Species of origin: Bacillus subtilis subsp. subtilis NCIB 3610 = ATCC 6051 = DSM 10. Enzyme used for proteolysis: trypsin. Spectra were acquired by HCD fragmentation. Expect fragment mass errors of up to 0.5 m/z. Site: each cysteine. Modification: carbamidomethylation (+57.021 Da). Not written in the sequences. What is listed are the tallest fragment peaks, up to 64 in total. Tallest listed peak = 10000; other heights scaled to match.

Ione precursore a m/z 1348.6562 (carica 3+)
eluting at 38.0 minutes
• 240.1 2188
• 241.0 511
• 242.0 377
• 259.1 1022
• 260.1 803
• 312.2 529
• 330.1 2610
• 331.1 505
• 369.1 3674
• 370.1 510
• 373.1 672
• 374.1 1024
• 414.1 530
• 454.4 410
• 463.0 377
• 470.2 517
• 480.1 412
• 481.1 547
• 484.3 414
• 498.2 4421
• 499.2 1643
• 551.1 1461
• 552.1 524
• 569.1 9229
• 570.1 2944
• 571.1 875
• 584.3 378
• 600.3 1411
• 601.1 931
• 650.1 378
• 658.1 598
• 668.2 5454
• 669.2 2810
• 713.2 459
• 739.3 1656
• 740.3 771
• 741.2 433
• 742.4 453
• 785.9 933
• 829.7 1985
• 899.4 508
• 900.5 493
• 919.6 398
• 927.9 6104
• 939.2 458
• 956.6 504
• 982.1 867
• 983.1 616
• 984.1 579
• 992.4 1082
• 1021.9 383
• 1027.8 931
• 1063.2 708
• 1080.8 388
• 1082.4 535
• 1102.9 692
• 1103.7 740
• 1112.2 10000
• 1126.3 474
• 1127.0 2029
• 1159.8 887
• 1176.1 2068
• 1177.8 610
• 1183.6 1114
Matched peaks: y3+ +NIK 374.1 | y5+ +PE 600.3 | y13++ 785.9 | y16++ +PVS 927.9 | y17++ +E 992.4 | y18++ +A 1027.8 | y19++ +A 1063.2 | y21++ +KP 1176.1 | b2+ +[Gln->pyro-Glu]-QQ 240.1 | b3+ +E 369.1 | b4+ +E 498.2 | b5+ +A 569.1 | b6+ +V 668.2 | b7+ +A 739.3 | b4-H2O+ 480.1 | b4-NH3+ 481.1 | b5-H2O+ 551.1 | b3+ isotope 370.1 | b4+ isotope 499.2 | b5+ isotope 570.1 | b6+ isotope 669.2 | b7+ isotope 740.3
Proposed sequence: [Gln->pyro-Glu]-QQEEAVAQDVLQEDQKPAAEPVSQQTQEAREPENIK 99%
Precursor mass error: +2.8 ppm
Backbone bonds with an ion: 14 of 35
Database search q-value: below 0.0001
Source protein: Spore coat protein O (cotO, O31622)
Position in protein: 58-93
Measured neutral mass: 4042.947 Da
Order not fixed by the main ion series: Q1-Q2, Q8-Q15, K16-P17, P21-S23, Q24-E31, P32-E33, N34-K36